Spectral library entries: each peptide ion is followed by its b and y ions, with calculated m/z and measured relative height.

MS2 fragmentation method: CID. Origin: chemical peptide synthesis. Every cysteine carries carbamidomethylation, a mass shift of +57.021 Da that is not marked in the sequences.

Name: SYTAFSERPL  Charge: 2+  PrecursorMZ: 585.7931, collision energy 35
- x = 229.155; height = 46.6; id = y2
- x = 251.103; height = 11.1; id = b2
- x = 301.169; height = 0.2; id = y5++
- x = 352.150; height = 11.0; id = b3
- x = 374.703; height = 1.6; id = y6++
- x = 385.256; height = 19.7; id = y3
- x = 410.222; height = 0.9; id = y7++
- x = 423.187; height = 10.2; id = b4
- x = 460.745; height = 15.0; id = y8++
- x = 471.719; height = 4.4; id = b8++
- x = 514.298; height = 22.0; id = y4
- x = 520.246; height = 4.4; id = b9++
- x = 542.277; height = 5.5; id = y9++
- x = 570.256; height = 21.0; id = b5
- x = 601.330; height = 58.5; id = y5
- x = 657.288; height = 8.9; id = b6
- x = 748.399; height = 55.1; id = y6
- x = 786.330; height = 5.7; id = b7
- x = 819.436; height = 24.5; id = y7
- x = 920.484; height = 37.6; id = y8
- x = 942.432; height = 100.0; id = b8
- x = 1039.484; height = 0.1; id = b9

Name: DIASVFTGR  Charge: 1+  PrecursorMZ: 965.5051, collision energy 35
- x = 300.155; height = 0.6; id = b3
- x = 333.188; height = 0.7; id = y3
- x = 387.187; height = 1.4; id = b4
- x = 480.257; height = 2.5; id = y4
- x = 486.256; height = 0.8; id = b5
- x = 579.325; height = 2.5; id = y5
- x = 633.324; height = 1.2; id = b6
- x = 666.357; height = 2.4; id = y6
- x = 734.372; height = 0.7; id = b7
- x = 737.394; height = 3.8; id = y7
- x = 791.393; height = 0.4; id = b8
- x = 850.478; height = 100.0; id = y8

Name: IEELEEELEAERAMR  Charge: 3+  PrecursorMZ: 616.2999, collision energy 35
- x = 175.119; height = 0.1; id = y1
- x = 189.102; height = 0.1; id = y3++
- x = 243.134; height = 8.0; id = b2
- x = 267.152; height = 0.2; id = y4++
- x = 306.159; height = 0.2; id = y2
- x = 367.192; height = 1.6; id = y6++
- x = 372.177; height = 3.4; id = b3
- x = 377.197; height = 0.2; id = y3
- x = 431.714; height = 1.2; id = y7++
- x = 485.261; height = 3.1; id = b4
- x = 488.256; height = 4.3; id = y8++
- x = 533.298; height = 1.2; id = y4
- x = 552.777; height = 4.0; id = y9++
- x = 662.340; height = 0.3; id = y5
- x = 681.820; height = 19.3; id = y11++
- x = 733.377; height = 0.5; id = y6
- x = 735.852; height = 0.8; id = b12++
- x = 738.362; height = 21.6; id = y12++
- x = 743.346; height = 0.8; id = b6
- x = 771.370; height = 0.5; id = b13++
- x = 802.883; height = 100.0; id = y13++
- x = 862.420; height = 0.2; id = y7
- x = 867.404; height = 25.6; id = y14++
- x = 872.388; height = 2.1; id = b7
- x = 975.504; height = 0.1; id = y8
- x = 985.472; height = 1.0; id = b8
- x = 1104.547; height = 0.3; id = y9
- x = 1114.515; height = 0.3; id = b9

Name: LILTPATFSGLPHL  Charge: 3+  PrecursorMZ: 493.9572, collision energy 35
- x = 227.175; height = 32.7; id = b2
- x = 240.152; height = 0.5; id = y4++
- x = 268.663; height = 1.0; id = y5++
- x = 269.161; height = 0.7; id = y2
- x = 312.179; height = 9.9; id = y6++
- x = 340.259; height = 4.4; id = b3
- x = 366.214; height = 11.3; id = y3
- x = 385.713; height = 8.8; id = y7++
- x = 436.237; height = 6.4; id = y8++
- x = 441.307; height = 7.0; id = b4
- x = 471.756; height = 15.2; id = y9++
- x = 479.298; height = 11.0; id = y4
- x = 520.282; height = 20.4; id = y10++
- x = 536.319; height = 18.9; id = y5
- x = 538.360; height = 1.7; id = b5
- x = 570.806; height = 10.4; id = y11++
- x = 609.397; height = 12.9; id = b6
- x = 623.351; height = 11.6; id = y6
- x = 627.348; height = 100.0; id = y12++
- x = 674.885; height = 3.1; id = b13++
- x = 683.890; height = 3.7; id = y13++
- x = 710.445; height = 1.6; id = b7
- x = 770.420; height = 2.0; id = y7
- x = 857.513; height = 1.5; id = b8
- x = 871.467; height = 1.3; id = y8
- x = 944.545; height = 0.2; id = b9
- x = 1001.567; height = 0.2; id = b10
- x = 1039.557; height = 1.1; id = y10

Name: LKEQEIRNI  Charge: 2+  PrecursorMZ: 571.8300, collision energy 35
- x = 242.186; height = 18.7; id = b2
- x = 246.145; height = 2.2; id = y2
- x = 250.147; height = 0.4; id = b4++
- x = 258.169; height = 1.9; id = y4++
- x = 371.211; height = 13.0; id = b6++
- x = 371.229; height = 13.0; id = b3
- x = 402.246; height = 18.6; id = y3
- x = 449.261; height = 7.0; id = b7++
- x = 499.287; height = 3.2; id = b4
- x = 506.283; height = 47.3; id = b8++
- x = 515.288; height = 100.0; id = y8++
- x = 515.330; height = 100.0; id = y4
- x = 628.330; height = 7.6; id = b5
- x = 644.373; height = 18.5; id = y5
- x = 741.414; height = 5.3; id = b6
- x = 772.431; height = 28.6; id = y6
- x = 897.515; height = 4.4; id = b7
- x = 901.474; height = 82.0; id = y7
- x = 1011.558; height = 1.9; id = b8
- x = 1029.569; height = 1.6; id = y8

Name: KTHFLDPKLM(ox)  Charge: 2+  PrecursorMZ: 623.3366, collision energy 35
- x = 230.150; height = 1.6; id = b2
- x = 279.137; height = 10.8; id = y2
- x = 310.160; height = 1.2; id = y5++
- x = 314.184; height = 2.7; id = b5++
- x = 367.209; height = 5.3; id = b3
- x = 407.232; height = 4.0; id = y3
- x = 420.224; height = 1.1; id = b7++
- x = 440.236; height = 7.0; id = y7++
- x = 484.272; height = 9.1; id = b8++
- x = 504.285; height = 100.0; id = y4
- x = 508.765; height = 20.3; id = y8++
- x = 514.277; height = 9.2; id = b4
- x = 540.814; height = 37.2; id = b9++
- x = 559.289; height = 29.6; id = y9++
- x = 627.361; height = 2.0; id = b5
- x = 732.396; height = 5.6; id = y6
- x = 742.388; height = 86.1; id = b6
- x = 839.441; height = 9.5; id = b7
- x = 879.464; height = 8.5; id = y7
- x = 967.536; height = 14.1; id = b8
- x = 1016.523; height = 4.6; id = y8
- x = 1080.620; height = 35.3; id = b9
- x = 1117.571; height = 6.3; id = y9

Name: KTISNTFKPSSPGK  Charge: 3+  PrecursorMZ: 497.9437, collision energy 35
- x = 147.113; height = 0.4; id = y1
- x = 151.097; height = 0.5; id = y3++
- x = 194.613; height = 0.1; id = y4++
- x = 204.134; height = 0.6; id = y2
- x = 230.150; height = 0.7; id = b2
- x = 238.129; height = 0.1; id = y5++
- x = 286.656; height = 4.3; id = y6++
- x = 301.187; height = 3.7; id = y3
- x = 323.182; height = 0.2; id = b6++
- x = 343.234; height = 0.5; id = b3
- x = 350.703; height = 1.6; id = y7++
- x = 388.219; height = 1.2; id = y4
- x = 424.237; height = 1.1; id = y8++
- x = 430.266; height = 0.6; id = b4
- x = 460.764; height = 1.1; id = b8++
- x = 474.761; height = 0.8; id = y9++
- x = 475.251; height = 1.5; id = y5
- x = 509.290; height = 0.5; id = b9++
- x = 531.783; height = 1.4; id = y10++
- x = 544.309; height = 0.7; id = b5
- x = 552.806; height = 0.1; id = b10++
- x = 572.304; height = 28.1; id = y6
- x = 575.299; height = 8.5; id = y11++
- x = 596.322; height = 1.7; id = b11++
- x = 631.841; height = 30.0; id = y12++
- x = 644.848; height = 0.3; id = b12++
- x = 645.357; height = 2.1; id = b6
- x = 673.359; height = 15.5; id = b13++
- x = 682.364; height = 100.0; id = y13++
- x = 700.399; height = 3.9; id = y7
- x = 792.425; height = 7.5; id = b7
- x = 847.467; height = 1.5; id = y8
- x = 920.520; height = 1.1; id = b8
- x = 948.515; height = 0.4; id = y9
- x = 1062.558; height = 0.3; id = y10
- x = 1149.590; height = 0.8; id = y11